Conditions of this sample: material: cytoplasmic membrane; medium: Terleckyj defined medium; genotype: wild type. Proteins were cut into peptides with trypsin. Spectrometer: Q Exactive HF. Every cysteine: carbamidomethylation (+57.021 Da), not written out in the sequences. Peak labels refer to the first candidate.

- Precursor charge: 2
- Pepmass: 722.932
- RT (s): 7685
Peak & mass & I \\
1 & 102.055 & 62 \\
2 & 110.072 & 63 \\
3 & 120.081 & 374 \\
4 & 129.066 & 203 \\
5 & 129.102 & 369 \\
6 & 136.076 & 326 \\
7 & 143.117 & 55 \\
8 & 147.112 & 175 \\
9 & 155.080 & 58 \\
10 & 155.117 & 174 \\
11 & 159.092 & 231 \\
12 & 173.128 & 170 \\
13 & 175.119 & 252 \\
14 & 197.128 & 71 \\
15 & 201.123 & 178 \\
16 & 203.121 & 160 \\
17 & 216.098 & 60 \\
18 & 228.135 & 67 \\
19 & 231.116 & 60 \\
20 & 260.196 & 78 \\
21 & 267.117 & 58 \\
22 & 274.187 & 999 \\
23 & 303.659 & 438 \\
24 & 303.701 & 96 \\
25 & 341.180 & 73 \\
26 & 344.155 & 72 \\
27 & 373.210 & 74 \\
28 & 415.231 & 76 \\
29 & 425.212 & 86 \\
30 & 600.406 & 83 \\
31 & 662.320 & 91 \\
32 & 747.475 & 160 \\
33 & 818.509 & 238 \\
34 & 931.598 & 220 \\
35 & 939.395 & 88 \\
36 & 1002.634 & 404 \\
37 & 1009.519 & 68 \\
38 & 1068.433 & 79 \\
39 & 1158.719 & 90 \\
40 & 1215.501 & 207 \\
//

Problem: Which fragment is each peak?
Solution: y9 1002.634, F immonium 120.081, y1-H2O 129.102, y7 818.509, y8 931.598, b2 129.066, y1 147.112, y6 747.475, y11 1158.719, b6-H2O 425.212, y5 600.406, y2 260.196, b5 344.155, int(GVA) 228.135, int(GAS) 216.098

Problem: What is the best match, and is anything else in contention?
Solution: AGASGVALAFLNLLK
Match probability: 99%

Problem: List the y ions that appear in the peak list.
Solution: y1, y2, y5, y6, y7, y8, y9 and y11.

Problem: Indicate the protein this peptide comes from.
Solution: Zinc-binding dehydrogenase (IGS65_002760, A0AAX1K3X7), residues 150 to 164.

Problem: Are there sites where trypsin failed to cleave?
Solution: Missed sites: 0.

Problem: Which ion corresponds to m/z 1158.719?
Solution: The signal at m/z 1158.719 is annotated y11: the last 11 residues (GVALAFLNLLK), charge 1+.